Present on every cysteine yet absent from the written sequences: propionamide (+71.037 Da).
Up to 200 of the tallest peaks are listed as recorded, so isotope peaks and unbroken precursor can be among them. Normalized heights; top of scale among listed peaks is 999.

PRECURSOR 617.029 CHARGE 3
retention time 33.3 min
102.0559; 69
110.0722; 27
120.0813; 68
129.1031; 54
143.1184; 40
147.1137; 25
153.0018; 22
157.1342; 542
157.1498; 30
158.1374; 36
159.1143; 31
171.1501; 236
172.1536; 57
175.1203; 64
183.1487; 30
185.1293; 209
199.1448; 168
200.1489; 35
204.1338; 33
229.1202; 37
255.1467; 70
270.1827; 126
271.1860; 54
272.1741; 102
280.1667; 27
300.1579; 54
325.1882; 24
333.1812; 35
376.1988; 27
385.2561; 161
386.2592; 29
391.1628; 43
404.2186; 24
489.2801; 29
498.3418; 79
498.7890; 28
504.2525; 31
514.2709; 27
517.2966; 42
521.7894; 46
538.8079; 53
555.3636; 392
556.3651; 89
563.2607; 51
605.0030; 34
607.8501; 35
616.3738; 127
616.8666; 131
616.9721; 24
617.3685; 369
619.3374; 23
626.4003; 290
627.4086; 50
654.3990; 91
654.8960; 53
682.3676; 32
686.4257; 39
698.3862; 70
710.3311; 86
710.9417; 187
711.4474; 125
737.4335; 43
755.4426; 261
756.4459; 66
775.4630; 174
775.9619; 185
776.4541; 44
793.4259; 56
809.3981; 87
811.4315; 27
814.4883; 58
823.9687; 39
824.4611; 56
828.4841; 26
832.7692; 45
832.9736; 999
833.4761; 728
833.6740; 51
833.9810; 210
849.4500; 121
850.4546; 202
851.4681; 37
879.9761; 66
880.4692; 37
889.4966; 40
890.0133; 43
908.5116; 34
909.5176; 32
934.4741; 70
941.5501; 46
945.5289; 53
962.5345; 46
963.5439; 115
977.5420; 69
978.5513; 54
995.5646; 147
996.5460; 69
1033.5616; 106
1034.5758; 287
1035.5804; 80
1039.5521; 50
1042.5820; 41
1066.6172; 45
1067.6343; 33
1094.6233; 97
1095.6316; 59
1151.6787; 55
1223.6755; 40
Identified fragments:
- 102.0559: immonium E
- 157.1342: a2
- 158.1374: a2 isotope
- 175.1203: y1
- 185.1293: b2
- 229.1202: LN(deam) internal
- 255.1467: y2-17
- 272.1741: y2
- 300.1579: b3
- 385.2561: y3
- 386.2592: y3 isotope
- 489.2801: b9-18^2+
- 498.3418: y4
- 538.8079: b10-18^2+
- 555.3636: y5
- 556.3651: y5 isotope
- 626.4003: y6
- 627.4086: y6 isotope
- 654.3990: y12^2+
- 654.8960: y12^2+ isotope
- 698.3862: b6
- 710.9417: y13^2+
- 711.4474: y13^2+ isotope
- 737.4335: y7-18
- 755.4426: y7
- 756.4459: y7 isotope
- 775.4630: y14^2+
- 775.9619: y14^2+ isotope
- 823.9687: y15-18^2+
- 824.4611: y15-17^2+
- 832.9736: y15^2+
- 833.4761: y15^2+ isotope
- 833.9810: y15^2+ 2nd isotope
- 889.4966: y16^2+
- 908.5116: b8
- 909.5176: b8 isotope
- 941.5501: y9
- 977.5420: b9-18
- 978.5513: b9-18 isotope
- 995.5646: b9
- 1094.6233: b10
- 1095.6316: b10 isotope
- 1151.6787: y11
- 1223.6755: b11
Candidate sequences:
#1 ALN(deam)EIRPISVEAGILPR, probability 0.99
Molecular formula: C82H141N23O25; Calculated monoisotopic mass: 1848.0469 Da; Cleavages seen: 15 of 16; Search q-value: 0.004; Stretches of unproven order: P7-I8

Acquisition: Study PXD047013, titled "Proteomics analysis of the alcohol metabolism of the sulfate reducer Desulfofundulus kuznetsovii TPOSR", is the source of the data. The material is from Desulfofundulus sp. TPOSR. Sample details: strain: TPOSR (DSM 110707); genome: GCF_011393055.1; material: cells; treatment: lactate (20 mM) as electron donor; time: mid-exponential phase. The digest was prepared with trypsin. Instrument: Orbitrap Exploris 480 (fragmentation by HCD).